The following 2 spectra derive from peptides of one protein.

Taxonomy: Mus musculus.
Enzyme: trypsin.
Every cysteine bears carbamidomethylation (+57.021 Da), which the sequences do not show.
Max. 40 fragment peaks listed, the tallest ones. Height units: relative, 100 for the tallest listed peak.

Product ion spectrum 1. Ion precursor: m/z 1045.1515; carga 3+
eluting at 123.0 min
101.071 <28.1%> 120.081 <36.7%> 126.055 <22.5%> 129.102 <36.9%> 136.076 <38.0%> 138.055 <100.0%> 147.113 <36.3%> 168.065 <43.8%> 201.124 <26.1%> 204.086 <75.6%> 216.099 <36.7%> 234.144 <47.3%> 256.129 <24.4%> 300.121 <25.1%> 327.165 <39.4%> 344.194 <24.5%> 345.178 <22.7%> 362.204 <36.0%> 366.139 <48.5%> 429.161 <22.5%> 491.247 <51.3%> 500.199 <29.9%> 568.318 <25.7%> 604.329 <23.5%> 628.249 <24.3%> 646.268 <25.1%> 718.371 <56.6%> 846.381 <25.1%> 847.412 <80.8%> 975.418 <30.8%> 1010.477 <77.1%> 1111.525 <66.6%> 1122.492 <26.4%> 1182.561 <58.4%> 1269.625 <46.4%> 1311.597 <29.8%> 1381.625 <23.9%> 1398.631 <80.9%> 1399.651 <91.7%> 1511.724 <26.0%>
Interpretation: ESTEAQSLEFVEGSQISEATYENLEQSK
Confidence in the match: secure
Also possible: none in contention
Fragment ions:
  1399.651 y25-H2O^2
  1398.631 y12
  847.412 y7
  1010.477 y8
  1111.525 y9
  1182.561 y10
  718.371 y6
  491.247 y4
  234.144 y2
  136.076 imm. Y
  129.102 y1-H2O
  216.099 internal-QS
  120.081 imm. F
  147.113 y1
  362.204 y3
  975.418 b9
  500.199 b5-H2O
  1311.597 y11
  101.071 imm. Q
  1122.492 b10
  201.124 internal-SL
  1511.724 y13
  300.121 b3-H2O
  646.268 b6
  846.381 b8
  344.194 y3-H2O
  628.249 b6-H2O
  604.329 y5
  345.178 y3-NH3
  429.161 b4-H2O

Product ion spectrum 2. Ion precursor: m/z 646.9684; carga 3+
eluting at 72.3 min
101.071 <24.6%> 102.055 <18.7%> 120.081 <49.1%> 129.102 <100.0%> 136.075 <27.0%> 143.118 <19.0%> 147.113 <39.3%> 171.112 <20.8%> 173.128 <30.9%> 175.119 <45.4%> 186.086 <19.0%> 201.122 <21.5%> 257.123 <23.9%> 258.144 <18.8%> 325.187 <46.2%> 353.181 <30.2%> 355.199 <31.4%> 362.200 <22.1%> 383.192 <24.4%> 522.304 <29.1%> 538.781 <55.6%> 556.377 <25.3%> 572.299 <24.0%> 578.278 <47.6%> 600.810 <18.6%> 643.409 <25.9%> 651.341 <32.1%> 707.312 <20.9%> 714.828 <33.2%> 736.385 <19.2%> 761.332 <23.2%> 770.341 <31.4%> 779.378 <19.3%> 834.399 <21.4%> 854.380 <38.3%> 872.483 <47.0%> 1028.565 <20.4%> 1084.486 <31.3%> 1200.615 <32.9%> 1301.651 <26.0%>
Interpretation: [Gln->pyro-Glu]-QASLQSEKTEFESESQK
Confidence in the match: secure
Also possible: none in contention
Fragment ions:
  129.102 y1-H2O
  120.081 imm. F
  578.278 y5
  147.113 y1
  854.380 y7
  714.828 y12^2
  770.341 y13-NH3^2
  355.199 a4
  1084.486 y9
  101.071 imm. Q
  383.192 b4
  362.200 y3
  707.312 y6
  258.144 y2-NH3
  102.055 imm. E

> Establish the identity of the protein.
Melanoma inhibitory activity protein 2 (Mia2, Q91ZV0).

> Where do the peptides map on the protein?
ESTEAQSLEFVEGSQISEATYENLEQSK (708-735), QASLQSEKTEFESESQK (956-972).

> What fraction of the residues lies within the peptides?
Of 1396 residues, they cover 45 (3%).